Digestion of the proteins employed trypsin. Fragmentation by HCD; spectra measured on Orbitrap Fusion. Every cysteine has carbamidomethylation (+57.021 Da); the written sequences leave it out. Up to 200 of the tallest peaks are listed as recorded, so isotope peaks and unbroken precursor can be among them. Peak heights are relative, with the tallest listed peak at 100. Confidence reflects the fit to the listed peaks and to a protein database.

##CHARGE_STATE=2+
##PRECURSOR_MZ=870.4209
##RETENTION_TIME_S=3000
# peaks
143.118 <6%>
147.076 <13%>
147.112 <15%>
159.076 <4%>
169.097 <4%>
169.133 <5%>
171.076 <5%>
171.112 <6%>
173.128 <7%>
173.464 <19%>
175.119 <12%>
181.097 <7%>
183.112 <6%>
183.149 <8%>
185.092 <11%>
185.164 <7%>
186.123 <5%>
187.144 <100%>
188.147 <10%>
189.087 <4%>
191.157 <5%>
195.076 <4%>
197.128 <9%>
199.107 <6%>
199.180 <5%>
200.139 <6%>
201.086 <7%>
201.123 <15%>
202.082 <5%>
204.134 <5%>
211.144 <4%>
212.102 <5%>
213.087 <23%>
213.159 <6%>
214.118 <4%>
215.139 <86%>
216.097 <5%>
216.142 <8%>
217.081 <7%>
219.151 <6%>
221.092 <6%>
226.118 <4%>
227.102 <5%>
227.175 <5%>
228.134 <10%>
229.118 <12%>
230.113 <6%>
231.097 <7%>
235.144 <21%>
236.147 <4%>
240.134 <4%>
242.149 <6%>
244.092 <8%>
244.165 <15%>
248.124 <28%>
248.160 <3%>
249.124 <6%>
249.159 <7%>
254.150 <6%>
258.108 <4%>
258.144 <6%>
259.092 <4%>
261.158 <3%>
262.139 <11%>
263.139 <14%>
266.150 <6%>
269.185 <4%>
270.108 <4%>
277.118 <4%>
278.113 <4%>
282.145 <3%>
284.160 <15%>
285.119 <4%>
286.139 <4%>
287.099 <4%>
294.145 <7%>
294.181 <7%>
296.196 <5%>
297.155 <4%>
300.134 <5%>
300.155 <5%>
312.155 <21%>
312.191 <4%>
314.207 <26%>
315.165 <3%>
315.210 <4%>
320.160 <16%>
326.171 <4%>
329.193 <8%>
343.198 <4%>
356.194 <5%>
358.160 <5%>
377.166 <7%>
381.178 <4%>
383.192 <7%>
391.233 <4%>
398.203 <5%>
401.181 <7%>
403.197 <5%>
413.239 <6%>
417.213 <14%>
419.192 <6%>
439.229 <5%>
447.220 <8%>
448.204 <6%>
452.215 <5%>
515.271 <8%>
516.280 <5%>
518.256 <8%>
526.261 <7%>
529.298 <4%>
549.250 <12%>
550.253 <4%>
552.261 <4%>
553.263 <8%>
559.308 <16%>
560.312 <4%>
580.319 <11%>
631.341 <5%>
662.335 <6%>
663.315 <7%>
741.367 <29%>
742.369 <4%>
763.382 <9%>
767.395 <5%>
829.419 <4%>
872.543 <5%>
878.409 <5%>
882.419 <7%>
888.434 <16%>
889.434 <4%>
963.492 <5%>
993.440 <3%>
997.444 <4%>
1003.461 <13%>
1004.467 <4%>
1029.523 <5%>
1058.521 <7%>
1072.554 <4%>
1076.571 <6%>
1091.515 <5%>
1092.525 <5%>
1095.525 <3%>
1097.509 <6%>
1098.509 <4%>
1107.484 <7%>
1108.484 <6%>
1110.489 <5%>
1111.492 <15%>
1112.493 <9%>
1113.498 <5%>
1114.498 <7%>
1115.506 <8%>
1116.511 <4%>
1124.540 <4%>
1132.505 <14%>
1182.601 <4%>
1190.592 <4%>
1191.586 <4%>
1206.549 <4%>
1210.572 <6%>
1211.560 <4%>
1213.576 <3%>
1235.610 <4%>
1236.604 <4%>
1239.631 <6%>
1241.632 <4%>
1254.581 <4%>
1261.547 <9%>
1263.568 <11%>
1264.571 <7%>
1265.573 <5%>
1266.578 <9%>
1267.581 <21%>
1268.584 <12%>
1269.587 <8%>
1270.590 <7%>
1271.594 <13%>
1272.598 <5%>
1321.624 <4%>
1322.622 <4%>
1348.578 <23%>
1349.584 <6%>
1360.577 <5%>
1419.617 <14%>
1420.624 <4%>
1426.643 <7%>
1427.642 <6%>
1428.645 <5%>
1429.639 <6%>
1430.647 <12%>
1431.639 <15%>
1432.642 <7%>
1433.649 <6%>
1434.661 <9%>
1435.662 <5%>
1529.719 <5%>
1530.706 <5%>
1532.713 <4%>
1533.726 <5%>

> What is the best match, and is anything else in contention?
TIVYGVNDDTLTADDK (0.99)

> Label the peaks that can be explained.
y1+ 147.112; a2+ 187.144; a2+ isotope 188.147; b2-H2O+ 197.128; b2+ 215.139; b2+ isotope 216.142; y2+ 262.139; b3-H2O+ 296.196; b3+ 314.207; b3+ isotope 315.210; int(VYG) 320.160; y3+ 377.166; y4+ 448.204; y5+ 549.250; y5+ isotope 550.253; y6+ 662.335; y7+ 763.382; y8+ 878.409; y9+ 993.440; y10+ 1107.484; y10+ isotope 1108.484; y11+ 1206.549; y12+ 1263.568; y12+ isotope 1264.571; y12+ 2nd isotope 1265.573; y13+ 1426.643; y13+ isotope 1427.642; y13+ 2nd isotope 1428.645; y13+ 3rd isotope 1429.639